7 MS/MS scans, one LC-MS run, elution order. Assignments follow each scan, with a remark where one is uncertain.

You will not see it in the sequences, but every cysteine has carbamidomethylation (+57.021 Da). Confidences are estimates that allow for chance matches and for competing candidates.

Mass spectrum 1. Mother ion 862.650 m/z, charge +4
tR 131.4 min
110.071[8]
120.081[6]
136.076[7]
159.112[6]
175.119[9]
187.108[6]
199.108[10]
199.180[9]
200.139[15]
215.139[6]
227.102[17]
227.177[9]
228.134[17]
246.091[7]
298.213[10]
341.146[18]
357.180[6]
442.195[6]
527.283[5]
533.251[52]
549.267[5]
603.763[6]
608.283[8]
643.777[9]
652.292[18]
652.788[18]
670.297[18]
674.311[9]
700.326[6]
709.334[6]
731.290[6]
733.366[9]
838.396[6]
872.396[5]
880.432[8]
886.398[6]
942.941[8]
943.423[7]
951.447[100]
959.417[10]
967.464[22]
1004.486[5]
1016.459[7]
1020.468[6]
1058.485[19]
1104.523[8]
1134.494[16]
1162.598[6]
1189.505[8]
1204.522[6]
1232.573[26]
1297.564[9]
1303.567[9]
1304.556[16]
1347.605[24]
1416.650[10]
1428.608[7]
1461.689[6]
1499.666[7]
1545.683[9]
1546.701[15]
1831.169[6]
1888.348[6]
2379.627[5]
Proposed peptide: VSNTQYHEVMNLEPENTLDQHSFSLPTCR picked at isotope +1
Chance of being right: 0.90
Formula: C146H224N42O51S2 | Calculated monoisotopic mass: 3445.5667 Da | Intensity explained: 71% | Cleavages seen: 16 of 28
Annotation:
110.071[8] "imm(H)"
120.081[6] "imm(F)"
136.076[7] "imm(Y)"
159.112[6] "a2+"
175.119[9] "y1+"
187.108[6] "b2+"
199.108[10] "int(PT)"
199.180[9] "?"
200.139[15] "int(NL-CO)"
215.139[6] "int(TL)"
227.102[17] "int(EP)"
227.177[9] "?"
228.134[17] "int(NL)"
246.091[7] "int(MN)"
298.213[10] "?"
341.146[18] "int(PEN)"
357.180[6] "?"
442.195[6] "int(PENT)"
527.283[5] "?"
533.251[52] "y4+"
549.267[5] "?"
603.763[6] "?"
608.283[8] "y10-NH3++"
643.777[9] "b11-NH3++"
652.292[18] "b11++"
652.788[18] "b11++ isotope"
670.297[18] "?"
674.311[9] "y11++"
700.326[6] "b12-NH3++"
709.334[6] "?"
731.290[6] "?"
733.366[9] "y6+"
838.396[6] "y14++"
872.396[5] "?"
880.432[8] "y7+"
886.398[6] "b15++"
942.941[8] "y16-NH3++"
943.423[7] "b16++"
951.447[100] "y16++"
959.417[10] "b8+"
967.464[22] "y8+"
1004.486[5] "?"
1016.459[7] "?"
1020.468[6] "?"
1058.485[19] "b9+"
1104.523[8] "y9+"
1134.494[16] "?"
1162.598[6] "?"
1189.505[8] "?"
1204.522[6] "?"
1232.573[26] "y10+"
1297.564[9] "?"
1303.567[9] "b11+"
1304.556[16] "?"
1347.605[24] "y11+"
1416.650[10] "b12+"
1428.608[7] "?"
1461.689[6] "?"
1499.666[7] "?"
1545.683[9] "b13+"
1546.701[15] "?"
1831.169[6] "?"
1888.348[6] "?"
2379.627[5] "?"

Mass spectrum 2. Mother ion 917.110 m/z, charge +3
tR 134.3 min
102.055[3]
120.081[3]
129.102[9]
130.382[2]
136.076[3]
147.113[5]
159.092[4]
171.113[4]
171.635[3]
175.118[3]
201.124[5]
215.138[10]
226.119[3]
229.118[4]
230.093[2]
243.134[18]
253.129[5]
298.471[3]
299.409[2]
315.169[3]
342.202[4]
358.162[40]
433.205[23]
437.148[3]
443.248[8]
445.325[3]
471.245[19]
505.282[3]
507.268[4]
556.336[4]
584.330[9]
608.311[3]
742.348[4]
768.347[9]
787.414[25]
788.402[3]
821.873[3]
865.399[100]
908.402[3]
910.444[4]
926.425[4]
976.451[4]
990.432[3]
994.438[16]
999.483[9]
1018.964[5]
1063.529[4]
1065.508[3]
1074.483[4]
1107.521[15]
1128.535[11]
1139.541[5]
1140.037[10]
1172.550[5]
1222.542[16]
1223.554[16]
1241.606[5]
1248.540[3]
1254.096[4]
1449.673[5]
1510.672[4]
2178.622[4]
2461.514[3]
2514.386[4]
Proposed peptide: IEDLLQSEENKNLDLEPCTGFQR picked at isotope +1
Chance of being right: 0.75
Next best: IEDLLQ[Deamidated]SEENKNLDLEPCTGFQR (prob. 0.10)
Annotation (top candidate):
102.055[3] "imm(E)"
120.081[3] "imm(F)"
129.102[9] "?"
130.382[2] "?"
136.076[3] "?"
147.113[5] "?"
159.092[4] "?"
171.113[4] "?"
171.635[3] "?"
175.118[3] "y1+"
201.124[5] "int(DL-CO)"
215.138[10] "a2+"
226.119[3] "?"
229.118[4] "int(DL)"
230.093[2] "?"
243.134[18] "b2+"
253.129[5] "?"
298.471[3] "?"
299.409[2] "?"
315.169[3] "?"
342.202[4] "int(DLL)"
358.162[40] "b3+"
433.205[23] "y7++"
437.148[3] "?"
443.248[8] "a4+"
445.325[3] "?"
471.245[19] "b4+"
505.282[3] "?"
507.268[4] "y4+"
556.336[4] "a5+"
584.330[9] "b5+"
608.311[3] "y5+"
742.348[4] "?"
768.347[9] "y6+"
787.414[25] "?"
788.402[3] "?"
821.873[3] "?"
865.399[100] "y7+"
908.402[3] "?"
910.444[4] "b8-H2O+"
926.425[4] "?"
976.451[4] "?"
990.432[3] "?"
994.438[16] "y8+"
999.483[9] "?"
1018.964[5] "y17++"
1063.529[4] "?"
1065.508[3] "?"
1074.483[4] "y18-NH3++"
1107.521[15] "y9+"
1128.535[11] "?"
1139.541[5] "y19++"
1140.037[10] "y19++ isotope"
1172.550[5] "?"
1222.542[16] "y10+"
1223.554[16] "b21++"
1241.606[5] "?"
1248.540[3] "?"
1254.096[4] "?"
1449.673[5] "y12+"
1510.672[4] "?"
2178.622[4] "?"
2461.514[3] "?"
2514.386[4] "?"

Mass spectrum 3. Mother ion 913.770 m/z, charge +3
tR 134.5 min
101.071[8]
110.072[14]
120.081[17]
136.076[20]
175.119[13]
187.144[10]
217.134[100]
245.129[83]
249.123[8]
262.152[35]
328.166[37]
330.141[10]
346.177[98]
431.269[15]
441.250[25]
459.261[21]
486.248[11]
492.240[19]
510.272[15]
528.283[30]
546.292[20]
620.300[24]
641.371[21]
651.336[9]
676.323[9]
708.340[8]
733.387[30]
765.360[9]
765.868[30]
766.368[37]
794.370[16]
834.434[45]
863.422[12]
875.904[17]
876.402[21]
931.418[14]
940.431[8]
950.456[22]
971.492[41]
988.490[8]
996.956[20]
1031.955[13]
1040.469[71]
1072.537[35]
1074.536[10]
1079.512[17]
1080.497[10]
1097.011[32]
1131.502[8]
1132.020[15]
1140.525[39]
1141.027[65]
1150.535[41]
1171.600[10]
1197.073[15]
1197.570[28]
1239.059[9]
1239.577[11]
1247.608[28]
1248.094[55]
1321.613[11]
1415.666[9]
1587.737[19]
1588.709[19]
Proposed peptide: PFTLSISNQYGDDEVTHTLQTESR picked at isotope +1
Chance of being right: 0.90
Formula: C117H180N32O44 | Calculated monoisotopic mass: 2737.2831 Da | Intensity explained: 82% | Cleavages seen: 19 of 23
Annotation:
101.071[8] "imm(Q)"
110.072[14] "imm(H)"
120.081[17] "imm(F)"
136.076[20] "imm(Y)"
175.119[13] "y1+"
187.144[10] "?"
217.134[100] "a2+"
245.129[83] "b2+"
249.123[8] "int(FT)"
262.152[35] "y2+"
328.166[37] "b3-H2O+"
330.141[10] "int(SNQ)"
346.177[98] "b3+"
431.269[15] "a4+"
441.250[25] "b4-H2O+"
459.261[21] "b4+"
486.248[11] "y8++"
492.240[19] "y4+"
510.272[15] "?"
528.283[30] "b5-H2O+"
546.292[20] "b5+"
620.300[24] "y5+"
641.371[21] "b6-H2O+"
651.336[9] "?"
676.323[9] "?"
708.340[8] "y12++"
733.387[30] "y6+"
765.360[9] "?"
765.868[30] "y13++"
766.368[37] "y13++ isotope"
794.370[16] "y14++"
834.434[45] "y7+"
863.422[12] "?"
875.904[17] "y15++"
876.402[21] "y15++ isotope"
931.418[14] "y16-NH3++"
940.431[8] "?"
950.456[22] "?"
971.492[41] "y8+"
988.490[8] "?"
996.956[20] "y17++"
1031.955[13] "y18-NH3++"
1040.469[71] "y18++"
1072.537[35] "y9+"
1074.536[10] "?"
1079.512[17] "?"
1080.497[10] "?"
1097.011[32] "y19++"
1131.502[8] "y20-H2O++"
1132.020[15] "y20-NH3++"
1140.525[39] "y20++"
1141.027[65] "y20++ isotope"
1150.535[41] "?"
1171.600[10] "y10+"
1197.073[15] "y21++"
1197.570[28] "y21++ isotope"
1239.059[9] "b22++"
1239.577[11] "?"
1247.608[28] "y22++"
1248.094[55] "?"
1321.613[11] "?"
1415.666[9] "y12+"
1587.737[19] "y14+"
1588.709[19] "?"

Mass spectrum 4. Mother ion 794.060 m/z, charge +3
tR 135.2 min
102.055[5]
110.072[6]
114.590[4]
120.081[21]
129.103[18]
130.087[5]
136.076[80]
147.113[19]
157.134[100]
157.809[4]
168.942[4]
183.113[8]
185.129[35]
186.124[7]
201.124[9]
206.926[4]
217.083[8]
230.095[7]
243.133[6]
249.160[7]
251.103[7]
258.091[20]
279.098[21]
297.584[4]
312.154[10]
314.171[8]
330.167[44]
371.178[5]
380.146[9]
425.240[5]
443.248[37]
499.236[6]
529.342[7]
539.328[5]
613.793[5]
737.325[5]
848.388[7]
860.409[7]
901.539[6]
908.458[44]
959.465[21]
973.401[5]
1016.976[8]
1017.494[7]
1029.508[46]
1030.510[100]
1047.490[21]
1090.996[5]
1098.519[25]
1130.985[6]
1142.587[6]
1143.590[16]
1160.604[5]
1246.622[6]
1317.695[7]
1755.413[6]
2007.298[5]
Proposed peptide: AIYDTPCIQAESEKWQQALK picked at isotope +1
Chance of being right: 0.75
Next best: AIYDTPCIQ[Deamidated]AESEKWQQALK (prob. 0.15)
The 1 Da shift has two readings: isotope or deamidation.
Annotation (top candidate):
102.055[5] "imm(E)"
110.072[6] "?"
114.590[4] "?"
120.081[21] "?"
129.103[18] "y1-H2O+"
130.087[5] "y1-NH3+"
136.076[80] "imm(Y)"
147.113[19] "y1+"
157.134[100] "a2+"
157.809[4] "?"
168.942[4] "?"
183.113[8] "?"
185.129[35] "b2+"
186.124[7] "?"
201.124[9] "?"
206.926[4] "?"
217.083[8] "?"
230.095[7] "?"
243.133[6] "?"
249.160[7] "?"
251.103[7] "?"
258.091[20] "?"
279.098[21] "?"
297.584[4] "?"
312.154[10] "?"
314.171[8] "?"
330.167[44] "?"
371.178[5] "int(PCI)"
380.146[9] "int(YDT)"
425.240[5] "?"
443.248[37] "?"
499.236[6] "int(PCIQ)"
529.342[7] "?"
539.328[5] "?"
613.793[5] "?"
737.325[5] "?"
848.388[7] "?"
860.409[7] "?"
901.539[6] "y7+"
908.458[44] "y15++"
959.465[21] "?"
973.401[5] "?"
1016.976[8] "?"
1017.494[7] "?"
1029.508[46] "?"
1030.510[100] "?"
1047.490[21] "?"
1090.996[5] "?"
1098.519[25] "?"
1130.985[6] "?"
1142.587[6] "?"
1143.590[16] "?"
1160.604[5] "?"
1246.622[6] "y10+"
1317.695[7] "y11+"
1755.413[6] "?"
2007.298[5] "?"

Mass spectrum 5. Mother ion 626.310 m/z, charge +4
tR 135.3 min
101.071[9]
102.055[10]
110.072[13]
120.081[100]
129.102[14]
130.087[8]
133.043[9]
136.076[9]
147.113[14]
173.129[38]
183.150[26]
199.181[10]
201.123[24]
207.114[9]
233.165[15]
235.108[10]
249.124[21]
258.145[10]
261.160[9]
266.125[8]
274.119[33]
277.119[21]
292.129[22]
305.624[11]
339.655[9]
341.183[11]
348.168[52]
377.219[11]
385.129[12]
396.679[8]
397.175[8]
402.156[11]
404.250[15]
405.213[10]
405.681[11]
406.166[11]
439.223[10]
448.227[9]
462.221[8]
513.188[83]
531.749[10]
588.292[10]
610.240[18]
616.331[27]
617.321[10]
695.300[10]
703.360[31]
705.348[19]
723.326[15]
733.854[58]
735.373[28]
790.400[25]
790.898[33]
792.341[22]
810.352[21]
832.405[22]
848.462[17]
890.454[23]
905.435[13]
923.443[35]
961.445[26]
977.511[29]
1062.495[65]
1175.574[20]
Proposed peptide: CSHQPISLLGSFLTEESPDKEK
Chance of being right: 0.99
Formula: C108H172N28O38S | Calculated monoisotopic mass: 2501.2108 Da | Intensity explained: 78% | Cleavages seen: 16 of 21
Annotation:
101.071[9] "imm(Q)"
102.055[10] "imm(E)"
110.072[13] "imm(H)"
120.081[100] "imm(F)"
129.102[14] "y1-H2O+"
130.087[8] "y1-NH3+"
133.043[9] "a1+"
136.076[9] "?"
147.113[14] "y1+"
173.129[38] "int(IS-CO)"
183.150[26] "?"
199.181[10] "?"
201.123[24] "int(IS)"
207.114[9] "int(SF-CO)"
233.165[15] "int(FL-CO)"
235.108[10] "int(SF)"
249.124[21] "?"
258.145[10] "y2-H2O+"
261.160[9] "int(FL)"
266.125[8] "int(HQ)"
274.119[33] "int(GSF-H2O)"
277.119[21] "?"
292.129[22] "int(GSF)"
305.624[11] "b5++"
339.655[9] "?"
341.183[11] "int(PDK)"
348.168[52] "?"
377.219[11] "?"
385.129[12] "b3+"
396.679[8] "b7-H2O++"
397.175[8] "b7-NH3++"
402.156[11] "?"
404.250[15] "y3+"
405.213[10] "int(LGSF)"
405.681[11] "b7++"
406.166[11] "?"
439.223[10] "?"
448.227[9] "?"
462.221[8] "b8++"
513.188[83] "b4+"
531.749[10] "y9++"
588.292[10] "y10++"
610.240[18] "b5+"
616.331[27] "y5+"
617.321[10] "?"
695.300[10] "?"
703.360[31] "y6+"
705.348[19] "y12++"
723.326[15] "b6+"
733.854[58] "y13++"
735.373[28] "?"
790.400[25] "y14++"
790.898[33] "y14++ isotope"
792.341[22] "b7-H2O+"
810.352[21] "b7+"
832.405[22] "y7+"
848.462[17] "?"
890.454[23] "y16++"
905.435[13] "b8-H2O+"
923.443[35] "b8+"
961.445[26] "y8+"
977.511[29] "?"
1062.495[65] "y9+"
1175.574[20] "y10+"

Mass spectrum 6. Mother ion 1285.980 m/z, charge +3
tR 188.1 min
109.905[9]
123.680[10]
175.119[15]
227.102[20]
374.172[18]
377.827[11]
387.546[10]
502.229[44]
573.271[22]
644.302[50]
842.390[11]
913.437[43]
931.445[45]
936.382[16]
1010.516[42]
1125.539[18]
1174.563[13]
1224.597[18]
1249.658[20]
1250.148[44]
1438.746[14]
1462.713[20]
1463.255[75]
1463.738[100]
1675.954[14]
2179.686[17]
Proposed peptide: SSLPEFQAAPEAEPEPGEPLLQ[Deamidated]VTLVDCPGHASLIR
Chance of being right: 0.50
Next best: SSLPEFQAAPEAEPEPGEPLLQVTLVDCPGHASLIR picked at isotope +1 (prob. 0.10)
The 1 Da shift has two readings: isotope or deamidation.
Annotation (top candidate):
109.905[9] "?"
123.680[10] "?"
175.119[15] "y1+"
227.102[20] "int(PE)"
374.172[18] "int(PEF)"
377.827[11] "?"
387.546[10] "?"
502.229[44] "int(PEFQ)"
573.271[22] "?"
644.302[50] "int(PEFQAA)"
842.390[11] "b8-H2O+"
913.437[43] "b9-H2O+"
931.445[45] "b9+"
936.382[16] "?"
1010.516[42] "y9+"
1125.539[18] "y10+"
1174.563[13] "?"
1224.597[18] "y11+"
1249.658[20] "?"
1250.148[44] "y23++"
1438.746[14] "y13+"
1462.713[20] "?"
1463.255[75] "y27++"
1463.738[100] "?"
1675.954[14] "?"
2179.686[17] "?"

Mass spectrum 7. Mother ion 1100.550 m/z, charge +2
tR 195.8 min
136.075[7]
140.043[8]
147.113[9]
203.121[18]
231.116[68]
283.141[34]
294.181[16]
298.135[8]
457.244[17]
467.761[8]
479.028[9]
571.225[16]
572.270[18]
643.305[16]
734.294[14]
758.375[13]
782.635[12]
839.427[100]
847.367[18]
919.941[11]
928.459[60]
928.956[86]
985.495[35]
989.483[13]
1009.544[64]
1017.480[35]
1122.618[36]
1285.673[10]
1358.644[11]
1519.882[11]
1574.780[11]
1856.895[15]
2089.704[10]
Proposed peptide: VMLPGQCQ[Deamidated]YLGLPVADYFK
Chance of being right: 0.75
Next best: VMLPGQ[Deamidated]CQYLGLPVADYFK (prob. 0.20)
Localization is not certain.
Annotation (top candidate):
136.075[7] "imm(Y)"
140.043[8] "?"
147.113[9] "y1+"
203.121[18] "a2+"
231.116[68] "b2+"
283.141[34] "int(PGQ)"
294.181[16] "y2+"
298.135[8] "?"
457.244[17] "y3+"
467.761[8] "?"
479.028[9] "?"
571.225[16] "?"
572.270[18] "y4+"
643.305[16] "y5+"
734.294[14] "?"
758.375[13] "?"
782.635[12] "?"
839.427[100] "y7+"
847.367[18] "?"
919.941[11] "y16-H2O++"
928.459[60] "?"
928.956[86] "y16++"
985.495[35] "y17++"
989.483[13] "?"
1009.544[64] "y9+"
1017.480[35] "?"
1122.618[36] "y10+"
1285.673[10] "y11+"
1358.644[11] "?"
1519.882[11] "?"
1574.780[11] "y13+"
1856.895[15] "y16+"
2089.704[10] "?"

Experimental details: Sample organism: Homo sapiens. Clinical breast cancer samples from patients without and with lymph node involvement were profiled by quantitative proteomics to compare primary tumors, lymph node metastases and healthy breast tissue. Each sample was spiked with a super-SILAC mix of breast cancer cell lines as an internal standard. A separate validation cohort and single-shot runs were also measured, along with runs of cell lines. Conditions of this sample: strain: MCF7; material: cell line. Cleaved with trypsin. These are HCD spectra.